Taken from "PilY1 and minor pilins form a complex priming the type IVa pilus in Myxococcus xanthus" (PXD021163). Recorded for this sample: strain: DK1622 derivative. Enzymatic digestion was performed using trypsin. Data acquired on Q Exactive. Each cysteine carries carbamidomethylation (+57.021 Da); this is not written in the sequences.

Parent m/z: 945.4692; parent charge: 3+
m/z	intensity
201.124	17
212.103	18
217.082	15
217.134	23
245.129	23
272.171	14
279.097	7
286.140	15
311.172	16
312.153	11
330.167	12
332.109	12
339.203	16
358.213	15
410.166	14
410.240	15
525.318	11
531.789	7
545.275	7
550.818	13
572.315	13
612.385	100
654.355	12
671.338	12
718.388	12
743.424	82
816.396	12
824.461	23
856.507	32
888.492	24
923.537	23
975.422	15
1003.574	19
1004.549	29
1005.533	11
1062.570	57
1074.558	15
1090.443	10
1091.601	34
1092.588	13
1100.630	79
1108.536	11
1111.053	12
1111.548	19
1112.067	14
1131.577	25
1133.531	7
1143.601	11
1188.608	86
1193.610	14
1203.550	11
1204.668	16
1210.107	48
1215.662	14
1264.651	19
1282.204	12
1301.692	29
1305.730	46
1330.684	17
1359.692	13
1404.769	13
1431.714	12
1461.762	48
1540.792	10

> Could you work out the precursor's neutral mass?
From (m/z − 1.00728) × 3 we get 2833.386 Da.

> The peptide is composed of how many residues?
Number of residues: 25.

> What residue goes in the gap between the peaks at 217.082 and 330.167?
A residue mass of 113.084, that of leucine or isoleucine (L/I), matches the observed gap of 113.085.

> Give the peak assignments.
612.385 (y5) | 743.424 (y6) | 1100.630 (y9) | 856.507 (y7) | 1003.574 (y8) | 1330.684 (y11) | 339.203 (internal PLQ) | 975.422 (b9) | 358.213 (internal PFI) | 217.082 (b2) | 1215.662 (y10) | 550.818 (y9^2+) | 332.109 (internal TDD) | 1431.714 (y12) | 330.167 (b3) | 312.153 (b3-H2O) | 1090.443 (b10)

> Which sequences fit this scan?
DTLTCGQQADISLTDDPFIMPLQVR
Confidence: fairly confident
Another precursor seems to contribute: VPLFQFTAPAASELVAMPEQSPLVHR, charge 3, m/z 945.84; its peaks: 1062.570 (y9) | 1193.610 (y10) | 1264.651 (y11) | 1359.692 (b13)